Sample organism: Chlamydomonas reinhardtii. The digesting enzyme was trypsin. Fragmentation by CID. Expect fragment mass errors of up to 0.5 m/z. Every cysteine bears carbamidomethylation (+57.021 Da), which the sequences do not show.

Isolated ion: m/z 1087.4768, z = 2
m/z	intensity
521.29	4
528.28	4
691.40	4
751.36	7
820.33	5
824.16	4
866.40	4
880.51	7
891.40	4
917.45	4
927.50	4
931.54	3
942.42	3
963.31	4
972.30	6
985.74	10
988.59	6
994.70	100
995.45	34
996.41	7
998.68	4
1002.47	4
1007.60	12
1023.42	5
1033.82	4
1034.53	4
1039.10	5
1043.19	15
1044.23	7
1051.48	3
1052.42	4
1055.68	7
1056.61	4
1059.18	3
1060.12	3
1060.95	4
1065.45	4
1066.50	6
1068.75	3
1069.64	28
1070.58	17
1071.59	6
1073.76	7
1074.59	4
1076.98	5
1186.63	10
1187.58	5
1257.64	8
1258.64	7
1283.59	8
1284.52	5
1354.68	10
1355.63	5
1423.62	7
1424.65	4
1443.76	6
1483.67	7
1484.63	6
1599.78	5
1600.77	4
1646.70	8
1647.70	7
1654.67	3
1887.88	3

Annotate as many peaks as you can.
521.29 = y4, 751.36 = y6 +TE, 866.40 = y7 +D, 995.45 = y8 +E, 1283.59 = y10 +CK, 1354.68 = y11 +A, 1483.67 = y12 +E, 1646.70 = y13 +Y, 880.51 = y14(2+) +L, 994.70 = y16(2+) +PM, 528.28 = b5, 691.40 = b6 +Y, 820.33 = b7 +E, 891.40 = b8 +A, 1051.48 = b9 +C, 1423.62 = b12 +KED, 985.74 = y16-H2O(2+), 1043.19 = y17-H2O(2+), 1023.42 = a9, 996.41 = y8 M+1, 1284.52 = y10 M+1, 1355.63 = y11 M+1, 1424.65 = b12 M+1, 1484.63 = y12 M+1, 1647.70 = y13 M+1

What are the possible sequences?
ADPMLYEACKEDTETLCK
Conf.: confident, 99%